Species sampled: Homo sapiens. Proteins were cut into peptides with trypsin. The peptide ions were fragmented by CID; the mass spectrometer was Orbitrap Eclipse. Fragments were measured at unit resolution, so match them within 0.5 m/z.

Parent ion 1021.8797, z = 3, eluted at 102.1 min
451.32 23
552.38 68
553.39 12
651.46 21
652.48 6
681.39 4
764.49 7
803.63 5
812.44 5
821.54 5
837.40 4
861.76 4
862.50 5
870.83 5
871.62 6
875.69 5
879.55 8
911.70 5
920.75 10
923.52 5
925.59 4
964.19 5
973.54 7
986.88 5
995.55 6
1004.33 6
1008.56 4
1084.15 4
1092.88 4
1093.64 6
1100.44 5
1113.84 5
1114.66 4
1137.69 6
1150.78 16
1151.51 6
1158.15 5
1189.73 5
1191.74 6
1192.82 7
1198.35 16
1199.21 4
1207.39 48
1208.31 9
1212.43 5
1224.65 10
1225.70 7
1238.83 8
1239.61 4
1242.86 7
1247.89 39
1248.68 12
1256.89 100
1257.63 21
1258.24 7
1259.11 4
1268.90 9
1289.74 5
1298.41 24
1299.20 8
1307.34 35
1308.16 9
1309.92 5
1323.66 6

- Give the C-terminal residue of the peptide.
  K (lysine).

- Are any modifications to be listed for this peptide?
  Yes. Modification(s): a TMTpro tag on K25.

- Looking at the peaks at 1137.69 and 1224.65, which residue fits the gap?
  Delta = 86.96; match: serine (S) (residue mass 87.03).

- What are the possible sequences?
  VPTLLQHLASMDFSTVVSEEDLVTK(+304.21) - 99%

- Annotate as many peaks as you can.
  y1 at 451.32; y2 at 552.38; y3 at 651.46; y4 at 764.49; y5 at 879.55; y6 at 1008.56; y7 at 1137.69; y8 at 1224.65; y9 at 1323.66; b9 at 973.54; b11 at 1191.74; b15^2+ at 821.54; b17^2+ at 920.75; b18^2+ at 964.19; b21^2+ at 1150.78; b22^2+ at 1207.39; b23^2+ at 1256.89; b24^2+ at 1307.34; b23-H2O^2+ at 1247.89; b24-H2O^2+ at 1298.41; b22-H2O^2+ or y19-NH3^2+ at 1198.35; y2 iso1 at 553.39; y8 iso1 at 1225.70

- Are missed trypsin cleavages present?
  It has none.

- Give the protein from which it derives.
  Retinol-binding protein 3 (RBP3, P10745), residues 347 to 371.

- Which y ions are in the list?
  y1, y2, y3, y4, y5, y6, y7, y8 and y9.